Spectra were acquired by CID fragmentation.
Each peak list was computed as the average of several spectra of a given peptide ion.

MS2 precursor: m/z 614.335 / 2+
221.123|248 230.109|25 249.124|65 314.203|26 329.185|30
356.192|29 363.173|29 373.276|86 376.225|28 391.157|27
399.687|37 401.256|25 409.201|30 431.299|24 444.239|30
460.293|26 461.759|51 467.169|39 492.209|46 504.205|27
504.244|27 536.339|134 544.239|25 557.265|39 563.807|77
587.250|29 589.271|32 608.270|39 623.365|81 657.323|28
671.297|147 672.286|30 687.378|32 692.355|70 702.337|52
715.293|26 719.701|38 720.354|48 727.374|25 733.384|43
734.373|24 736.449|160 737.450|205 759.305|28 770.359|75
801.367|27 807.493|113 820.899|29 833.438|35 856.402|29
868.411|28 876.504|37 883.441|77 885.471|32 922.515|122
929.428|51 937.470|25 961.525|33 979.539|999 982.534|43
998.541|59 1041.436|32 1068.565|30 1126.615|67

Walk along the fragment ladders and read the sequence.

From precursor m/z 614.335 and charge 2+, the neutral mass comes to 1226.655 Da.

y fragments, read from the C-terminus, starting with one water and one proton (19.018):
y? 373.276: +354.258 = a stretch of undetermined residues
y? 536.339: +163.063 = Y
y? 623.365: +87.026 = S
y? 736.449: +113.084 = L/I
y? 807.493: +71.044 = A
y? 922.515: +115.022 = perhaps D
y? 979.539: +57.024 = G
y? 1126.615: +147.076 = F
Last y ion to MH+: 101.05 = T

b ladder (N-terminus first), start = proton (1.007):
b2 249.124: +248.117 = perhaps F + T (order unknown)
b? 492.209: +243.085 = perhaps D + Q, or E + N, or G + W (order unknown)

Sequence with mass gaps: TFG[115.022]ALSY[354.258]. L = Leu or Ile.

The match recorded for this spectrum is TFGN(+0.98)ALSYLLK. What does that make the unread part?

The gap of 115.022 is N(+0.98), calculated 115.027.
The gap of 354.258 is LLK, calculated 354.263.
The peptide's calculated mass is 1226.655 Da.

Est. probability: 99%
Annotated peaks:
m/z 221.123: a(2)
m/z 249.124: b(2)
m/z 373.276: y(3)
m/z 391.157: internal FGN(+0.98)A
m/z 461.759: y(8) 2+
m/z 492.209: b(5)
m/z 536.339: y(4)
m/z 563.807: y(10) 2+
m/z 623.365: y(5)
m/z 736.449: y(6)
m/z 807.493: y(7)
m/z 922.515: y(8)
m/z 961.525: y(9)-H2O
m/z 979.539: y(9)
m/z 1126.615: y(10)